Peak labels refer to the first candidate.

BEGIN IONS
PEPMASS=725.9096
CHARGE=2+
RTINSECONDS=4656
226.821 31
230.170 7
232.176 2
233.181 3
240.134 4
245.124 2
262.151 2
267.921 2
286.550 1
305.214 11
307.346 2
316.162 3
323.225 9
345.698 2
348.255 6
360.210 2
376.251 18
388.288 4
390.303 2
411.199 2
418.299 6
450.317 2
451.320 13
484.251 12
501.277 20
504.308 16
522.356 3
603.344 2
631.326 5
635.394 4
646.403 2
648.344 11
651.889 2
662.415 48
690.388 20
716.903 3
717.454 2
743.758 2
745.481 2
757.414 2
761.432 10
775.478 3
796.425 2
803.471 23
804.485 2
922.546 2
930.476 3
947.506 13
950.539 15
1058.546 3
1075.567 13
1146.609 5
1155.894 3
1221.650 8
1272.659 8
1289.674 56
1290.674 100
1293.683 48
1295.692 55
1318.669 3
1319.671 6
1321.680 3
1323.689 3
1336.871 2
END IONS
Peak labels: 240.134 is int. PAA; 245.124 is y2-NH3; 262.151 is y2; 305.214 is tag ion; 316.162 is y3-NH3; 348.255 is a1; 376.251 is b1; 484.251 is y5-NH3; 501.277 is y5; 504.308 is b2; 631.326 is y6-NH3; 648.344 is y6; 690.388 is b3; 716.903 is precursor-H2O++; 761.432 is y7; 775.478 is a4; 803.471 is b4; 922.546 is a5; 930.476 is y8-NH3; 947.506 is y8; 950.539 is b5; 1058.546 is y9-NH3; 1075.567 is y9
First choice: (tmtpro)-AQWLFPAASR (very high, 99%)
Molecular formula: C62[13C]7H104N16[15N]2O16
Precursor mass error: -0.5 ppm
Cleavages seen: 6 of 9
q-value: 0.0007
From protein: PilZ domain-containing protein (Bd2059, Q6MLF2)
Position in protein: 136-145
Organism: Bdellovibrio bacteriovorus

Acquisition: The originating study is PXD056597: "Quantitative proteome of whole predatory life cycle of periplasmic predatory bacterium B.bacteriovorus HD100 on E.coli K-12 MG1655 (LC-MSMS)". The sample comes from Bdellovibrio bacteriovorus HD100. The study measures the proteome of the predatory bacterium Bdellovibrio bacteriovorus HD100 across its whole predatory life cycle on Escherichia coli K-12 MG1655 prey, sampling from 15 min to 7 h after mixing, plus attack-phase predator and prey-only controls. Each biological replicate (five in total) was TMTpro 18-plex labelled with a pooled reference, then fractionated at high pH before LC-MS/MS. Protein cleavage by trypsin. Note that the instrument was Orbitrap Fusion Lumos.